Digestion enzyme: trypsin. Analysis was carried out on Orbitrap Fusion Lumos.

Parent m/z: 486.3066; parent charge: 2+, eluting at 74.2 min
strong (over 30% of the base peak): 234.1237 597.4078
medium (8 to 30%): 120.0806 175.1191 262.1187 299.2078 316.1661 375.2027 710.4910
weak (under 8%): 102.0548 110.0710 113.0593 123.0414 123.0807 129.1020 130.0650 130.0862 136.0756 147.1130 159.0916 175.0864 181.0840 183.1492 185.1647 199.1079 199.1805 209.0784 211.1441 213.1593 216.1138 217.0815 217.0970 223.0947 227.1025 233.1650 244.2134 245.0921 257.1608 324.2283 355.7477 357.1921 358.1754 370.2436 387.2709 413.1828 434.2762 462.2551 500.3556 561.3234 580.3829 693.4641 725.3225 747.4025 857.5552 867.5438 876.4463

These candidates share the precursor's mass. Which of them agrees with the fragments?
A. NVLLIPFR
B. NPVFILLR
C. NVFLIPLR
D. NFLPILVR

Candidate D: NFLPILVR. Number of matched b and y ions: 2 for A, 2 for B, 2 for C and 10 for D.

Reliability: 99%
Fragment matches: 120.0806 (immonium F); 175.1191 (y1); 183.1492 (LP-CO internal); 185.1647 (LV-CO internal); 211.1441 (LP internal); 213.1593 (LV internal); 234.1237 (a2); 245.0921 (b2-NH3); 257.1608 (y2-NH3); 262.1187 (b2); 299.2078 (y5^2); 324.2283 (LPI internal); 355.7477 (y6^2); 357.1921 (b3-H2O); 358.1754 (b3-NH3); 370.2436 (y3-NH3); 375.2027 (b3); 387.2709 (y3); 500.3556 (y4); 580.3829 (y5-NH3); 597.4078 (y5); 693.4641 (y6-NH3); 710.4910 (y6); 857.5552 (y7)